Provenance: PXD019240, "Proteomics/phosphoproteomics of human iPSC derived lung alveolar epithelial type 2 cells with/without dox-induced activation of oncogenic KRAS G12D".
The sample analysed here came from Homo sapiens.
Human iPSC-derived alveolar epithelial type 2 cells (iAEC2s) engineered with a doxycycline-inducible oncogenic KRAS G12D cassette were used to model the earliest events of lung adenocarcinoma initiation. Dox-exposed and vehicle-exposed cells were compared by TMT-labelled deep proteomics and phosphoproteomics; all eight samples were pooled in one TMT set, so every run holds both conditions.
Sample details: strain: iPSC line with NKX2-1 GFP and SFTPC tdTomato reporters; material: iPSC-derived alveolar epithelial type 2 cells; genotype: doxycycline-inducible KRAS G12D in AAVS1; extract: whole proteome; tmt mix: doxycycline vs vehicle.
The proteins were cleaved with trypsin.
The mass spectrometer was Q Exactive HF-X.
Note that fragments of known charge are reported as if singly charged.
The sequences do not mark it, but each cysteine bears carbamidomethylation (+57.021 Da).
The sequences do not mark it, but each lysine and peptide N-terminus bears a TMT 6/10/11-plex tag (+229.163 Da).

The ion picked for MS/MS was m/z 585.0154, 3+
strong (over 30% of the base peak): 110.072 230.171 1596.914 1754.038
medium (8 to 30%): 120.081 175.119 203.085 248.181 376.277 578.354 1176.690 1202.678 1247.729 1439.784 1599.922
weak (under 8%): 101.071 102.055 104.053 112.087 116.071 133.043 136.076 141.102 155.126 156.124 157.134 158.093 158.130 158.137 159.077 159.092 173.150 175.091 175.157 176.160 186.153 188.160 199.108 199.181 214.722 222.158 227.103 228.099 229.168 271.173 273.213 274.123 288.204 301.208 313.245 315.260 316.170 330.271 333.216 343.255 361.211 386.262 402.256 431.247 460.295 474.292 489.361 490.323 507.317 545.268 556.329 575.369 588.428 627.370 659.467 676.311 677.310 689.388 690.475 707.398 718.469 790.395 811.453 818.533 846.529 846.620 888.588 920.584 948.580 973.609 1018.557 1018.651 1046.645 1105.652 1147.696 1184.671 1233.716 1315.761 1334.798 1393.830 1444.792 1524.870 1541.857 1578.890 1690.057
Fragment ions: {"101.071": "immonium Q", "102.055": "immonium E", "104.053": "immonium M", "230.171": "tag ion", "333.216": "a1", "361.211": "b1", "376.277": "y1", "474.292": "b4(2+)", "507.317": "y2", "578.354": "y3", "689.388": "b8(2+)", "690.475": "a2", "707.398": "y4", "718.469": "b2", "818.533": "a3", "846.529": "b3", "1018.651": "a5", "1046.645": "b5"}
Putative peptide: MKQTVEAMK (confidence 0.90)
Modifications: only the fixed ones
Chemical formula: C68[13C]12H140N15[15N]3O20S2
Error: -0.1 ppm
Share of listed intensity explained: 30%
Bonds covered: 8 of 8
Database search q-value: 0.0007
Protein's organism: Homo sapiens
Observed mass: 1752.024 Da
Residues whose order the peaks leave open: none